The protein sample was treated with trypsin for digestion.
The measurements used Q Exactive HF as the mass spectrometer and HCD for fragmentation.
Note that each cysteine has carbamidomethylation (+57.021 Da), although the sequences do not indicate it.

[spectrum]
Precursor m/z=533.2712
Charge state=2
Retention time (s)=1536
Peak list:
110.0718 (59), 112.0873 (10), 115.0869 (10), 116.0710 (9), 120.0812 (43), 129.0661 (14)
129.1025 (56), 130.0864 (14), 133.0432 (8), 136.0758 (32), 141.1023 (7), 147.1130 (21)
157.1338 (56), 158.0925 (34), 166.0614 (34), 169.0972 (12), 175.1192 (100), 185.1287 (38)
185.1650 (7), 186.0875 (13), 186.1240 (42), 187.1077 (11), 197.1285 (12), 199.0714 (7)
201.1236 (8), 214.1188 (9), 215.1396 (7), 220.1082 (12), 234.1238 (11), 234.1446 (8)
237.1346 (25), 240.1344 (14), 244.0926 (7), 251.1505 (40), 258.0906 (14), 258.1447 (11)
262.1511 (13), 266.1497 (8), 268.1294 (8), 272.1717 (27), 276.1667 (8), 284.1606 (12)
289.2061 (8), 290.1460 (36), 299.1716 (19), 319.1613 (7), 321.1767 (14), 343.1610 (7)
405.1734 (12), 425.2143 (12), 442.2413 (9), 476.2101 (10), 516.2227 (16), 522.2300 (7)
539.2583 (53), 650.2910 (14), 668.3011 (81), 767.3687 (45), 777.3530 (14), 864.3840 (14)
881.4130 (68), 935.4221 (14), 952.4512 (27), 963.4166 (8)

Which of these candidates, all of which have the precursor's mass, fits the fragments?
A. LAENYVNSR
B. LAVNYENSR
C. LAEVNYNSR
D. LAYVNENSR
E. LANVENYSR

(E)
b and y ion matches: 5 for A, 6 for B, 6 for C, 5 for D and 10 for E.

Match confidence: 99%
Annotation: y(1)+ at 175.12, y(5)+ at 668.30, y(7)+ at 881.41, a(2)+ at 157.13, y(4)+ at 539.26, y(6)+ at 767.37, internal NV-CO at 186.12, b(2)+ at 185.13, y(1)-NH3+ at 158.09, Y immonium at 136.08, y(8)+ at 952.45, b(3)+ at 299.17, y(5)-H2O+ at 650.29, y(8)-NH3+ at 935.42, y(7)-NH3+ at 864.38, internal AN at 186.09, y(2)+ at 262.15, y(3)+ at 425.21, R-NH3 immonium at 112.09, internal NV at 214.12, internal EN at 244.09, y(4)-NH3+ at 522.23, internal NVE at 343.16